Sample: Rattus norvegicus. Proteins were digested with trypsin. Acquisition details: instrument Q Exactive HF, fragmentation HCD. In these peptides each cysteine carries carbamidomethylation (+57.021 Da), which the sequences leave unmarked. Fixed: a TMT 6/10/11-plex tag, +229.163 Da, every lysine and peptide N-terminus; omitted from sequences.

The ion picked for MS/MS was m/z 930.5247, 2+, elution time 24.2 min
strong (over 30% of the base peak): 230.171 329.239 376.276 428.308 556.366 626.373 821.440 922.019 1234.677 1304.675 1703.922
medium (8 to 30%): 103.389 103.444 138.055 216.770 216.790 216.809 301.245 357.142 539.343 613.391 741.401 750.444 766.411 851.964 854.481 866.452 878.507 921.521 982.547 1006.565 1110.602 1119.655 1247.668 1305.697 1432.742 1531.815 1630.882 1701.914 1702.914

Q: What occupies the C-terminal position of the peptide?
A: That is lysine (K).

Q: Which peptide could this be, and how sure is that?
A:
1. VVQGHQQLDSYK | 99%

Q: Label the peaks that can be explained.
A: tag ion at 230.171, a(1) at 301.245, b(1) at 329.239, y(1) at 376.276, b(2) at 428.308, y(2) at 539.343, b(3) at 556.366, b(4) at 613.391, y(3) at 626.373, y(4) at 741.401, b(5) at 750.444, y(11)++ at 766.411, y(5) at 854.481, b(6) at 878.507, prec-H2O++ at 921.521, prec-NH3++ at 922.019, y(6) at 982.547, b(7) at 1006.565, y(7) at 1110.602, b(8) at 1119.655, b(9) at 1234.677, y(8) at 1247.668, y(9) at 1304.675, y(10) at 1432.742, y(11) at 1531.815

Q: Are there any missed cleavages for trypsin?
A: None were missed.

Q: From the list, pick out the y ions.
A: y1, y2, y3, y4, y5, y6, y7, y8, y9, y10 and y11.

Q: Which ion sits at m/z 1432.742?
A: What appears at m/z 1432.742 is y(10), namely the last 10 residues (QGHQQLDSYK), charge 1+.

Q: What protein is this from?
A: Ubiquitin-like modifier-activating enzyme 1 (Uba1, Q5U300), residues 912 to 923.